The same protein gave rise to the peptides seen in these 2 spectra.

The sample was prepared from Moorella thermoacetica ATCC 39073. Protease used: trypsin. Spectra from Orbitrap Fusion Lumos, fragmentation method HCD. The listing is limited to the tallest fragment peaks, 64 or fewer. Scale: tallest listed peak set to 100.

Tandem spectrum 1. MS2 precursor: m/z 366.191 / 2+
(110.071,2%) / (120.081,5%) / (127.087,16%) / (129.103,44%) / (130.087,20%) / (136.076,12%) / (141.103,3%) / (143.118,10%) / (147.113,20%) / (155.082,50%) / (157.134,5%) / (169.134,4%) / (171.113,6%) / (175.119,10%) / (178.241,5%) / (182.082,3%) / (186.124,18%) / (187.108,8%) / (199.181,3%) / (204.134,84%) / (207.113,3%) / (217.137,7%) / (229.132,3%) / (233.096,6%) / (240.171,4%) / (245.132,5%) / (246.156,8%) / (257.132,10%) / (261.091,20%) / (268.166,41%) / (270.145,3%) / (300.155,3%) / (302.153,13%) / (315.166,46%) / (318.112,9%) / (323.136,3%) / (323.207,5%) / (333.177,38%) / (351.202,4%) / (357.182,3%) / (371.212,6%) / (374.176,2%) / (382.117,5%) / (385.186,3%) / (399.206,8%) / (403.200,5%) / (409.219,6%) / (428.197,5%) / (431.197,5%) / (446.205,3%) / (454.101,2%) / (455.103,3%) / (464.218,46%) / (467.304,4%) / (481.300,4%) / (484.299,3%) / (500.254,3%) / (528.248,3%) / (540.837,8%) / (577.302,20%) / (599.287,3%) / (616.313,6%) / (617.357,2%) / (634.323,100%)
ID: PGLMEGK (prob. 0.99)
Ion assignments: 127.087 = a2+, 129.103 = y1-H2O+, 130.087 = y1-NH3+, 143.118 = int(GL-CO), 147.113 = y1+, 155.082 = b2+, 171.113 = int(GL), 186.124 = y2-H2O+, 187.108 = y2-NH3+, 204.134 = y2+, 217.137 = int(LM-CO), 233.096 = int(ME-CO), 240.171 = a3+, 245.132 = int(LM), 261.091 = int(ME), 268.166 = b3+, 302.153 = int(GLM), 315.166 = y3-H2O+, 318.112 = int(MEG), 333.177 = y3+, 371.212 = a4+, 374.176 = int(LME), 399.206 = b4+, 431.197 = int(GLME), 446.205 = y4-H2O+, 464.218 = y4+, 500.254 = a5+, 528.248 = b5+, 577.302 = y5+, 616.313 = y6-H2O+, 634.323 = y6+

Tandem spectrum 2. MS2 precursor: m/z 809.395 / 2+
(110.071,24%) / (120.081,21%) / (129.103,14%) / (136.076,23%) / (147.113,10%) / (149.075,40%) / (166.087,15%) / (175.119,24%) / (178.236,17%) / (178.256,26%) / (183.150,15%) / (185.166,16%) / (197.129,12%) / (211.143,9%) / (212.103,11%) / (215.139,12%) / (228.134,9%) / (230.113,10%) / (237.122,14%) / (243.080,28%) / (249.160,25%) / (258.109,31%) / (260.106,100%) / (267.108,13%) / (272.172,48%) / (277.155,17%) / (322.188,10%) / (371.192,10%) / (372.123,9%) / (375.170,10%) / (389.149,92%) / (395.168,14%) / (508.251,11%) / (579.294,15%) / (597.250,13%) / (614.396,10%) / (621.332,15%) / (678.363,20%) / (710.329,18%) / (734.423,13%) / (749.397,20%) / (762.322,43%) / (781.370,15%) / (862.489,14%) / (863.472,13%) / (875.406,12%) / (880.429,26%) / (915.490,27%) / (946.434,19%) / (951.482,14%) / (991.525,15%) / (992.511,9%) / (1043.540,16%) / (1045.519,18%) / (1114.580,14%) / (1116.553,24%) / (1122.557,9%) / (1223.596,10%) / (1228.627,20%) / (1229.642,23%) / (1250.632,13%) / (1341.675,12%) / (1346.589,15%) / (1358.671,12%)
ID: MQEIAVAIHEGAMAF (prob. 0.99)
Ion assignments: 110.071 = H immonium, 120.081 = F immonium, 166.087 = y1+, 237.122 = y2+, 243.080 = b2-NH3+, 258.109 = int(EGA), 260.106 = b2+, 322.188 = int(AIH), 371.192 = int(QEI), 372.123 = b3-NH3+, 389.149 = b3+, 395.168 = int(HEGA), 762.322 = y7+, 875.406 = y8+, 946.434 = y9+, 1045.519 = y10+, 1116.553 = y11+, 1122.557 = b10+, 1229.642 = y12+, 1250.632 = b12+, 1358.671 = y13+

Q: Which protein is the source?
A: Putative K(+)-stimulated pyrophosphate-energized sodium pump 1 (hppA1, Q2RIS7).

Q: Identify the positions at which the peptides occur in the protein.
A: MQEIAVAIHEGAMAF (33-47), PGLMEGK (534-540).

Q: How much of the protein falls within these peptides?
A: 3% (22 of 672 residues).